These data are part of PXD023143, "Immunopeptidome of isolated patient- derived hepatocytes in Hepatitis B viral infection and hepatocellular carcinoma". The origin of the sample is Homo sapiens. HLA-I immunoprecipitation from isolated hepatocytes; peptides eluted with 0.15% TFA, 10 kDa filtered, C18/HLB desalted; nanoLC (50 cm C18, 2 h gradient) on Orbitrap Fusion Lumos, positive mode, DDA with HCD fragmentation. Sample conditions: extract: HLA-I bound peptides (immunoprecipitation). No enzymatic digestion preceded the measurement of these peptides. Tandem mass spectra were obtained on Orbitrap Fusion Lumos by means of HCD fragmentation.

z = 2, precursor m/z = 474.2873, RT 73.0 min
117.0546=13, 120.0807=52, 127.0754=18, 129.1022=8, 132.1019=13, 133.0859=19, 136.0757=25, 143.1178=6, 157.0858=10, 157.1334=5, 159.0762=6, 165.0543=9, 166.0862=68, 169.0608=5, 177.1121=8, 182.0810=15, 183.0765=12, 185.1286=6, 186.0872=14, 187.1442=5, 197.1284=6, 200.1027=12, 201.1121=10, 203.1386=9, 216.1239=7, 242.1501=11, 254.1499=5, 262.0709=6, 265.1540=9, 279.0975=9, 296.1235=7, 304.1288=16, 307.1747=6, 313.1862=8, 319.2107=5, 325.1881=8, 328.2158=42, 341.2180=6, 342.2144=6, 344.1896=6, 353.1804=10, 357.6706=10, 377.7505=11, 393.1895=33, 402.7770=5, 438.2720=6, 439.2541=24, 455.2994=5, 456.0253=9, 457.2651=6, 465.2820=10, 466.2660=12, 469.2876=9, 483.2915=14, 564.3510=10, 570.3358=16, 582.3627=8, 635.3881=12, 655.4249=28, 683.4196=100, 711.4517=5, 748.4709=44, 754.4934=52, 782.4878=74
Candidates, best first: {"AQLRTLVF": "99%"}
PTMs: none
Elemental formula: C44H74N12O11
Precursor error: +0.0 ppm
Intensity explained: 51%
From protein: Rho GTPase-activating protein 29 (ARHGAP29, Q52LW3)
Protein's organism: Homo sapiens
Precursor neutral mass: 946.560 Da
Annotation: imm. F at 120.0807 | y1 at 166.0862 | b2-NH3 at 183.0765 | b2 at 200.1027 | int QL at 242.1501 | y2 at 265.1540 | b3 at 313.1862 | b6 2+ at 342.2144 | precursor-H2O 2+ at 465.2820 | b4 at 469.2876 | b5 at 570.3358 | y5 at 635.3881 | a6 at 655.4249 | b6 at 683.4196 | y6 at 748.4709 | a7 at 754.4934 | b7 at 782.4878